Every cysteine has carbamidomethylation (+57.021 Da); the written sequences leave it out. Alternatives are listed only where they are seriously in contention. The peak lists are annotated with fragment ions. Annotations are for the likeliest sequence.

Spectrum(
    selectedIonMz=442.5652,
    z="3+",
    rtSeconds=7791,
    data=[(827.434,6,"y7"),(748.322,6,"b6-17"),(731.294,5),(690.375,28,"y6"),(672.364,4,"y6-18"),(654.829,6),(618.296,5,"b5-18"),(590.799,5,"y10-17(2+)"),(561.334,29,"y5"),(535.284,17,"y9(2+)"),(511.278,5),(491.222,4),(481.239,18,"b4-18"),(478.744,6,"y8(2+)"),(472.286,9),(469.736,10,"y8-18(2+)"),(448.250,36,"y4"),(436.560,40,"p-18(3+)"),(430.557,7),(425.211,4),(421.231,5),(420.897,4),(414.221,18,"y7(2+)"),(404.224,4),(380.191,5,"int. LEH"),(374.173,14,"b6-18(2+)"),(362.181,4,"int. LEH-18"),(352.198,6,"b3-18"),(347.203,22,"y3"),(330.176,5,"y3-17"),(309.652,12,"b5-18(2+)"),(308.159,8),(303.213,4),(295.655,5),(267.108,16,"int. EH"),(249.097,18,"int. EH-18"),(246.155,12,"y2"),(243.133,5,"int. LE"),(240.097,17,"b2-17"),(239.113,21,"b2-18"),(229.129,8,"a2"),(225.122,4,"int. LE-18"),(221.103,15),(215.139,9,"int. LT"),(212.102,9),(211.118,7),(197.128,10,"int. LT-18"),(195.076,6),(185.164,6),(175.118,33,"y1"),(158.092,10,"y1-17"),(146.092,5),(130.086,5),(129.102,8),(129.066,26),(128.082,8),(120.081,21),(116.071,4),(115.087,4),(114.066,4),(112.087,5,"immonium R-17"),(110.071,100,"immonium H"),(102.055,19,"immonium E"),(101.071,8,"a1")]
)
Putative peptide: QQLEHELTTAR
Probability: 99%
Chemical formula: C55H92N18O20; Calculated mass: 1324.6735 Da; Intensity explained: 75%; Observed mass: 1324.674 Da

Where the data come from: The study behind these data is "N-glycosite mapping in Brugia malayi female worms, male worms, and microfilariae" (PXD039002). The sample was obtained from Brugia malayi. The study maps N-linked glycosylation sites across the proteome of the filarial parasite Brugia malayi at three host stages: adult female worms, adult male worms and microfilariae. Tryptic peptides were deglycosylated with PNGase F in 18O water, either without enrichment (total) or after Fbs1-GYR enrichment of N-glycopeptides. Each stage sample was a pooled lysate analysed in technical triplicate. The sample: material: whole worms; time: adult male; treatment: PNGase F deglycosylation in 18O water; extract: total tryptic peptides (no enrichment). The digestion used trypsin. Instrument used: Q Exactive.